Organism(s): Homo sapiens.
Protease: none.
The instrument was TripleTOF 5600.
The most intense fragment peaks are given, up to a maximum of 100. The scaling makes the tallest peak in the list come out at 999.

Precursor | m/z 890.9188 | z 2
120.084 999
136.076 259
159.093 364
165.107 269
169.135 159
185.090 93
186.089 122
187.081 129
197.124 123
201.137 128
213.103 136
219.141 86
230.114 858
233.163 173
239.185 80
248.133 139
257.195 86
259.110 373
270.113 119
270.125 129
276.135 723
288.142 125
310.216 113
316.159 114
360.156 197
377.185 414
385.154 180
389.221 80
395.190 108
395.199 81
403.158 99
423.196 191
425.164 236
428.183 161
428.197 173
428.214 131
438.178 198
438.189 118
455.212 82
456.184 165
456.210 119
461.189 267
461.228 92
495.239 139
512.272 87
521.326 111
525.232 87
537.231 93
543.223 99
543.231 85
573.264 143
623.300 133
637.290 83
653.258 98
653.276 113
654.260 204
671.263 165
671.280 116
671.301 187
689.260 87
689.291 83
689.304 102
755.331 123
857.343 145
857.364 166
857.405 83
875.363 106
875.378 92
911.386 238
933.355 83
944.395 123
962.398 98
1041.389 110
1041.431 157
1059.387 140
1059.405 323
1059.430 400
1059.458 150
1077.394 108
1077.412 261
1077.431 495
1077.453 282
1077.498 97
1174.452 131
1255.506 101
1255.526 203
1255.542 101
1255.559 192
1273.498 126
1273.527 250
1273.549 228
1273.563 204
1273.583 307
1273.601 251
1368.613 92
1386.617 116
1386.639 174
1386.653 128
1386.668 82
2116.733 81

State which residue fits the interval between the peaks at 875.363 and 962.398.
The spacing comes out at 87.035. That corresponds to serine (S), residue mass 87.032.

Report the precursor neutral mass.
With 1.00728 as the proton mass, (m/z − 1.00728) × 2 = 1779.823 Da.

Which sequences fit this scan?
- QGTWSEWSDPVIFQT (99%)

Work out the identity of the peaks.
W immonium (159.093); b2 (186.089); y2-H2O (230.114); y2 (248.133); b3-NH3 (270.113); internal PVI (310.216); y3-H2O (377.185); internal WSE-H2O (385.154); internal IFQ (389.221); y3 (395.190); internal WSE (403.158); b4-H2O (455.212); b4-NH3 (456.184); b5-NH3 (543.223); b6-H2O (671.280); b6 (689.291); b7-H2O (857.364); b7 (875.363); b8-H2O (944.395); b8 (962.398); b9-H2O (1059.405); b9 (1077.431); b10 (1174.452); b11-H2O (1255.542); b11 (1273.549); b12-H2O (1368.613); b12 (1386.639)

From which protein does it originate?
Interleukin-21 receptor (IL21R, Q9HBE5), residues 211 to 225.

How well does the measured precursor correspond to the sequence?
We calculate m/z 890.9125, so the error is +7.1 ppm.

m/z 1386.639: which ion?
The identity of the m/z 1386.639 peak is b12: the first 12 residues (QGTWSEWSDPVI), charge 1+.

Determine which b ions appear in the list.
b2, b6, b7, b8, b9, b10, b11 and b12.